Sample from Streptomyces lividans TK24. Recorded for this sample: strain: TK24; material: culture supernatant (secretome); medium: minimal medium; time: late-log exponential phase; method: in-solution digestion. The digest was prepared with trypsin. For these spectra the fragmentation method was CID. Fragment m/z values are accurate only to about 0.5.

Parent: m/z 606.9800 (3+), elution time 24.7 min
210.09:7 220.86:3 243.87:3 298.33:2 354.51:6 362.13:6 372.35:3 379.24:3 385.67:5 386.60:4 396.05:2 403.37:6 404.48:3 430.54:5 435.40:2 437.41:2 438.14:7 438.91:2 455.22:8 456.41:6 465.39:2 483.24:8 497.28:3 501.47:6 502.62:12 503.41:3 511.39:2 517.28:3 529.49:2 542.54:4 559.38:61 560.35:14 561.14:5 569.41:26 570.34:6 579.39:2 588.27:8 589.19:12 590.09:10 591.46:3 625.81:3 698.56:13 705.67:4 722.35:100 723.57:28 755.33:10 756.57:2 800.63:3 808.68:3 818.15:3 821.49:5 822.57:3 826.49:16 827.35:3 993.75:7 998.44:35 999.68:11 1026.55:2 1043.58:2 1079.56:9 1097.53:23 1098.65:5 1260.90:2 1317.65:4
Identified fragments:
  298.33 b3
  403.37 y3
  497.28 y9++
  502.62 y4
  559.38 y5
  560.35 y5 isotope
  569.41 b6
  570.34 b6 isotope
  625.81 y12++
  698.56 b7
  722.35 y6
  755.33 b8
  818.15 y16++
  821.49 y7
  826.49 b9
  827.35 b9 isotope
  993.75 y9
  998.44 b11
  1079.56 b12-H2O
  1097.53 b12
  1098.65 b12 isotope
  1317.65 b14
First choice: LALDGVEGAN(deam)GVYGVQQK (strong)
Chemical formula: C79H127N21O28
Precursor mass error: +1.2 ppm
Bond coverage: 11 of 17
Precursor neutral mass: 1817.918 Da
Order not shown by the fragments: L1-A2, D4-V6, N10-G11, Q16-K18